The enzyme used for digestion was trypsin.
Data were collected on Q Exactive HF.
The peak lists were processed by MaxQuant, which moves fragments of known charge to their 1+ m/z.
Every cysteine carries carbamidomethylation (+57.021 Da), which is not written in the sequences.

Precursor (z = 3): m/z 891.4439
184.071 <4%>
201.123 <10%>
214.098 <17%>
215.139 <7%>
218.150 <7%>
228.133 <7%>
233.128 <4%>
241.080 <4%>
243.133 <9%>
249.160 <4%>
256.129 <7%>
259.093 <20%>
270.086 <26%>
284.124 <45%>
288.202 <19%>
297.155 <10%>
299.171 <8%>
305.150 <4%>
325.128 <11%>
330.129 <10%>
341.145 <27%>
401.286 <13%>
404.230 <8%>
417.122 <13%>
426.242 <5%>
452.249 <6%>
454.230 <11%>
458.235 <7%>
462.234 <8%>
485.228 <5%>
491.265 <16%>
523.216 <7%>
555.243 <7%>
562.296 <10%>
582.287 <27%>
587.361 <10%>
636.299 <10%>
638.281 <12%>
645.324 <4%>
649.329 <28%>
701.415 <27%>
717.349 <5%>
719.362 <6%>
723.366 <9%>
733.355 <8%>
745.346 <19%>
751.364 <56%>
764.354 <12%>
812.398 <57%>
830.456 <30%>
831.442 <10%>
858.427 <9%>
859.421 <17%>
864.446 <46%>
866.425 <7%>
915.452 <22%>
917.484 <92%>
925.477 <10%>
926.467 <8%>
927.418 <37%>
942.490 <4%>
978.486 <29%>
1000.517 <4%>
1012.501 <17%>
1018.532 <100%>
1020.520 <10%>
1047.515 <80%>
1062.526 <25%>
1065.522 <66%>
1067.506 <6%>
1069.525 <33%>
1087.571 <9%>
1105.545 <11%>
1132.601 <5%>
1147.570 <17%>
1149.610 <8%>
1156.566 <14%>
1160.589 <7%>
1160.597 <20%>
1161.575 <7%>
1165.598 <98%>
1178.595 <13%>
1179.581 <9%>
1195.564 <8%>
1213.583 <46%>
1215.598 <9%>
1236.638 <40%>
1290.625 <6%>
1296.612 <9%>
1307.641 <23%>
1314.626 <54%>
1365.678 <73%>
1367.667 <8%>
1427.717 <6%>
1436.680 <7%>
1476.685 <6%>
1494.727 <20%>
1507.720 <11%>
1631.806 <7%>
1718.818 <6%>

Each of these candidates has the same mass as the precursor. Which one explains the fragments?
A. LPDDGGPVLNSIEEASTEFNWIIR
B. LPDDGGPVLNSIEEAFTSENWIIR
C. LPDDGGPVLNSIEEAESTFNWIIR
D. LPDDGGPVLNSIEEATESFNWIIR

Option B, LPDDGGPVLNSIEEAFTSENWIIR. Ion types: b and y; matched: 17 for A, 20 for B, 17 for C and 17 for D.

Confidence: 99%
Interpreted peaks: 288.20 = y(2) | 401.29 = y(3) | 587.36 = y(4) | 701.42 = y(5) | 830.46 = y(6) | 917.48 = y(7) | 1018.53 = y(8) | 1165.60 = y(9) | 1236.64 = y(10) | 1365.68 = y(11) | 1494.73 = y(12) | 555.24 = b(6) | 751.36 = b(8) | 864.45 = b(9) | 978.49 = b(10) | 1065.52 = b(11) | 1178.60 = b(12) | 1307.64 = b(13) | 1436.68 = b(14) | 1507.72 = b(15) | 1000.52 = y(8)-H2O | 1147.57 = y(9)-H2O | 1476.69 = y(12)-H2O | 733.36 = b(8)-H2O | 1047.52 = b(11)-H2O | 1160.60 = b(12)-H2O | 1161.58 = b(12)-NH3 | 1290.63 = b(13)-NH3 | 723.37 = a(8) | 201.12 = internal SI | 215.14 = internal IE-CO | 228.13 = internal LN | 241.08 = internal EE-H2O | 243.13 = internal IE | 259.09 = internal EE | 330.13 = internal EEA